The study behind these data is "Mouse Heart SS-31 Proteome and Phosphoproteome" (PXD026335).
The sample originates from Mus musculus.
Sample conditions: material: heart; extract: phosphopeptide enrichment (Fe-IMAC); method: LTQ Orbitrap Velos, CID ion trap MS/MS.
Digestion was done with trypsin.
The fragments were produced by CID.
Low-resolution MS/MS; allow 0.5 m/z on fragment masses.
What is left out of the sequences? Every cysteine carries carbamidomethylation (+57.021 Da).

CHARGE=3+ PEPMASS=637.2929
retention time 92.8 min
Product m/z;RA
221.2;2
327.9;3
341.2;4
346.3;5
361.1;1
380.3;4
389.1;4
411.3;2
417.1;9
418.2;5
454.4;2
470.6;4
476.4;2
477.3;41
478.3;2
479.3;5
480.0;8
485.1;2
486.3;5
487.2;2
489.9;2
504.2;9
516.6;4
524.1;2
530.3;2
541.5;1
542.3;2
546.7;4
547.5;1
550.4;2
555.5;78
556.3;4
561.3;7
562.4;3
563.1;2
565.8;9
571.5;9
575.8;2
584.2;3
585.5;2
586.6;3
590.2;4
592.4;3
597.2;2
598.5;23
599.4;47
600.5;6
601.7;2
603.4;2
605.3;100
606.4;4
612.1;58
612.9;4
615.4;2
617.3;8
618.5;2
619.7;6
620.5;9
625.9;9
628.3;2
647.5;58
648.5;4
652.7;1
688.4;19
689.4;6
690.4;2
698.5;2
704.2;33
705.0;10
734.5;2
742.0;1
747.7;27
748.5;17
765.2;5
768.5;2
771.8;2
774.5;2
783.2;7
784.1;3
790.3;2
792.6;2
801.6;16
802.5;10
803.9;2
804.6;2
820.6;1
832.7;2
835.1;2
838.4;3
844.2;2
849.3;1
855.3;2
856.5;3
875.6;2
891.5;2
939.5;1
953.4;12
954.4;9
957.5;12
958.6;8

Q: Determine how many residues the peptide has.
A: Peptide length = 16 residues.

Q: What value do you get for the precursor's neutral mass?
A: First m/z − 1.00728, then × 3: 1908.857 Da.

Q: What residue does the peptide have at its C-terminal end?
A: Arginine, i.e. R.

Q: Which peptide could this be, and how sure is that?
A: [-17.0265]-QSFASLALRPQS[+79.9663]PCER
Assignment confidence: confident
Other candidates: n/a

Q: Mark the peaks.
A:
| m/z | ion |
|---|---|
| 346.3 | b3 |
| 417.1 | b4 |
| 477.3 | y7^2 |
| 479.3 | b9^2 |
| 486.3 | b5-H2O |
| 504.2 | b5 |
| 555.5 | y8^2 |
| 561.3 | y4 |
| 562.4 | y4+i |
| 571.5 | y14^3 |
| 598.5 | y10-H3PO4^2 |
| 599.4 | b6-H2O |
| 600.5 | b6-H2O+i |
| 612.1 | y9^2 |
| 617.3 | b6 |
| 618.5 | b6+i |
| 647.5 | y10^2 |
| 688.4 | b7 |
| 689.4 | b7+i |
| 698.5 | y12-H3PO4^2 |
| 704.2 | y11^2 |
| 747.7 | y12^2 |
| 801.6 | b8 |
| 802.5 | b8+i |
| 803.9 | b14^2 |
| 953.4 | y7 |
| 957.5 | b9 |
| 958.6 | b9+i |

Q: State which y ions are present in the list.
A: y4, y7, y8, y9, y10, y11, y12 and y14.

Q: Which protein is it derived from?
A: Ankyrin 3, epithelial (Ank3, S4R2S8), residues 1410 to 1425.

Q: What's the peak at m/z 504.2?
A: m/z: 504.2 | Ion: b5 | Description: the first 5 residues (QSFAS), charge 1+

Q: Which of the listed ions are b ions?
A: b3, b4, b5, b6, b7, b8, b9 and b14.